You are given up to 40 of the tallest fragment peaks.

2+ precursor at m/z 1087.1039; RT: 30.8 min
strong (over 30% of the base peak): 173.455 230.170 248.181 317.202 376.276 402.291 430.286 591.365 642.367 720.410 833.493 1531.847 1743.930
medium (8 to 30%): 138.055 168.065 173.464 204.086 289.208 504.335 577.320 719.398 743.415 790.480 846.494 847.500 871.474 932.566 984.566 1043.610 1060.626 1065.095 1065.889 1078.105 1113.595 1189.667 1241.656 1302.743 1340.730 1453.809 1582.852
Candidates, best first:
* (+229.16)-SIPDTQLEQVIESQK(+229.16) | 0.90
Chemical formula: C89[13C]8H163N21[15N]2O32 | Theoretical neutral mass: 2172.2044 Da | Precursor mass error: -5.1 ppm | Intensity explained: 75% | Backbone bonds with an ion: 13 of 14 | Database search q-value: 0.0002 | Protein's organism: Homo sapiens | Measured neutral mass: 2172.193 Da | Residues whose order the peaks leave open: P3-D4
Assigned peaks: 230.170 tag ion; 289.208 a(1); 317.202 b(1); 376.276 y(1); 402.291 a(2); 430.286 b(2); 504.335 y(2); 591.365 y(3); 642.367 b(4); 720.410 y(4); 743.415 b(5); 833.493 y(5); 871.474 b(6); 932.566 y(6); 984.566 b(7); 1060.626 y(7); 1078.105 prec-H2O^2; 1113.595 b(8); 1189.667 y(8); 1241.656 b(9); 1302.743 y(9); 1340.730 b(10); 1453.809 b(11); 1531.847 y(11); 1582.852 b(12); 1743.930 y(13)

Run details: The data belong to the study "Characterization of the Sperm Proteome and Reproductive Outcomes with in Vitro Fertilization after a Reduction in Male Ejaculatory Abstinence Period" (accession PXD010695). Origin (species): Homo sapiens. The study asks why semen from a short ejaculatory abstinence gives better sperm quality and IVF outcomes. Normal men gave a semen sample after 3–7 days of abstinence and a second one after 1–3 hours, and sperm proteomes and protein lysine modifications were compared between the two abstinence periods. Experimental condition: material: sperm from semen; clinical group: normal. Protease for the digest: trypsin. Mass spectrometer: Orbitrap Fusion. Fragmentation method: HCD.